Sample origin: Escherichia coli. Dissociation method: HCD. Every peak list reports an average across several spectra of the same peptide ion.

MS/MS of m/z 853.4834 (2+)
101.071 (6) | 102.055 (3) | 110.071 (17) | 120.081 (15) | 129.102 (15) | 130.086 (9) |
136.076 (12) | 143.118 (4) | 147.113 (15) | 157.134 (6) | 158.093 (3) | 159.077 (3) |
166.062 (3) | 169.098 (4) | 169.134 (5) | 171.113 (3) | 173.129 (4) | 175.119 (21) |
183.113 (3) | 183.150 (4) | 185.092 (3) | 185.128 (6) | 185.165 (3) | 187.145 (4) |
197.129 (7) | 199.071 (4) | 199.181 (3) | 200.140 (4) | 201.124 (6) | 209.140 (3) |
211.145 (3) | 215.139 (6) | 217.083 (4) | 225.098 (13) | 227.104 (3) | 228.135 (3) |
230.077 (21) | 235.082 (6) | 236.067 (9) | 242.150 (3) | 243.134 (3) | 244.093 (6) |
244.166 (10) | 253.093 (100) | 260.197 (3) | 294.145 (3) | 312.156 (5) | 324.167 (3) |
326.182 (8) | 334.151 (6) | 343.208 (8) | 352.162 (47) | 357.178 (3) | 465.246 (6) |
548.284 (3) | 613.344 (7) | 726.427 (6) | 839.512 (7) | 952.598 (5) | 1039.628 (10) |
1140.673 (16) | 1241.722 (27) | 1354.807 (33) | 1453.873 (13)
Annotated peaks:
253.093  b2
352.162  b3
1354.807  y13
1241.722  y12
175.119  y1
110.071  Imm-H
1140.673  y11
1453.873  y14
225.098  a2
1039.628  y10
326.182  y3-17
343.208  y3
197.129  int. VP
839.512  y8
613.344  y6
215.139  int. LT
465.246  b4
334.151  b3-18
235.082  b2-18
726.427  y7
201.124  int. SL
169.134  int. VP-28
952.598  y9
173.129  int. SL-28
143.118  int. LG-28
169.098  int. PA
187.145  int. LT-28
548.284  b5-18
171.113  int. LG
183.113  int. SL-18
158.093  y1-17
324.167  a3
Peptide call: DHVLTTSLLLGNVPAR
Probability correct: 99%
Modified residues: none; Elemental formula: C75H128N22O23; Matched intensity: 68%; Source protein: 5-methyltetrahydropteroyltriglutamate--homocysteine methyltransferase (metE, P25665); Residues: 68-83; Organism: Escherichia coli; Order not shown by the fragments: D1-H2, G11-V13, P14-A15